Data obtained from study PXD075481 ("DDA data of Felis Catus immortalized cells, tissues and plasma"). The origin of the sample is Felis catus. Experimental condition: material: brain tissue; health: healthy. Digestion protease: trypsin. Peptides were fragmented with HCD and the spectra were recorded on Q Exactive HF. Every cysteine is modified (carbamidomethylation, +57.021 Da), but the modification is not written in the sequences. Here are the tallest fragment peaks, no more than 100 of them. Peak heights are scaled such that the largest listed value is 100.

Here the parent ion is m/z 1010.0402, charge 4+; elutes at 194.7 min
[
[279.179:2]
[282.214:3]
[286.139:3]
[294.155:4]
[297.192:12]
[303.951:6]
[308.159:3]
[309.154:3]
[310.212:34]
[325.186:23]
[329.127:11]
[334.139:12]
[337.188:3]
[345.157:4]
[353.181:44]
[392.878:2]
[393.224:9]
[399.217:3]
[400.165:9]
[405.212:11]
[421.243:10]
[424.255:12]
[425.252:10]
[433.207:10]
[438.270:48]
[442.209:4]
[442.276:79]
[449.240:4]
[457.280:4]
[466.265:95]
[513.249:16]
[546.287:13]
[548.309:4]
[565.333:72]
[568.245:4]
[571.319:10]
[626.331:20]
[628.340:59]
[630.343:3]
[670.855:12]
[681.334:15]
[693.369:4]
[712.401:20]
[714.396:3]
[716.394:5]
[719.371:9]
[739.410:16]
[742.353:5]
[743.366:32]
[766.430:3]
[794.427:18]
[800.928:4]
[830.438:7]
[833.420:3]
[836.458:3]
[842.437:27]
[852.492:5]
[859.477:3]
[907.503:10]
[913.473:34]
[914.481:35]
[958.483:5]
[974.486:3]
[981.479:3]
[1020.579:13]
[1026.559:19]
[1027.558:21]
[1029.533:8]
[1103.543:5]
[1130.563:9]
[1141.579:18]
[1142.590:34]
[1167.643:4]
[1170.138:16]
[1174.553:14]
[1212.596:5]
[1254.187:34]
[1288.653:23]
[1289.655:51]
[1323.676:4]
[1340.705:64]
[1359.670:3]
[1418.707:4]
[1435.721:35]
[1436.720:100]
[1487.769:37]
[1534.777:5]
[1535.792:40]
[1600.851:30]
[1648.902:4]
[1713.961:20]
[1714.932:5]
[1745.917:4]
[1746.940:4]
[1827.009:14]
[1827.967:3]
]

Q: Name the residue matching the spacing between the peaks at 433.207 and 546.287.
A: Peak-to-peak difference 113.080; matches leucine or isoleucine (L/I), residue mass 113.084.

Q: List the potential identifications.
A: FADVLGLEEEALGSVPAPACALLLLFPLTAQHENFRK
Match confidence: high

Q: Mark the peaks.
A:
| m/z | ion |
|---|---|
| 286.14 | int ADV |
| 329.13 | int PAC |
| 334.14 | b3 |
| 337.19 | int PAPA |
| 345.16 | int CAL |
| 400.17 | int APAC |
| 405.21 | a4 |
| 433.21 | b4 |
| 513.25 | int PACAL |
| 546.29 | b5 |
| 626.33 | int PACALL |
| 670.86 | y11^2+ |
| 693.37 | y5 |
| 716.39 | b7 |
| 800.93 | y13^2+ |
| 830.44 | y6 |
| 836.46 | y22^3+ |
| 958.48 | y7 |
| 974.49 | b9 |
| 1029.53 | y8 |
| 1103.54 | b10 |
| 1130.56 | y9 |
| 1170.14 | y20^2+ |
| 1174.55 | b11 |
| 1254.19 | y22^2+ |
| 1323.68 | y11-17 |
| 1340.71 | y11 |
| 1487.77 | y12 |
| 1600.85 | y13 |
| 1713.96 | y14 |
| 1827.01 | y15 |

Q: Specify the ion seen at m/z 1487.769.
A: m/z 1487.769, ion y12, the last 12 residues (FPLTAQHENFRK), charge 1+.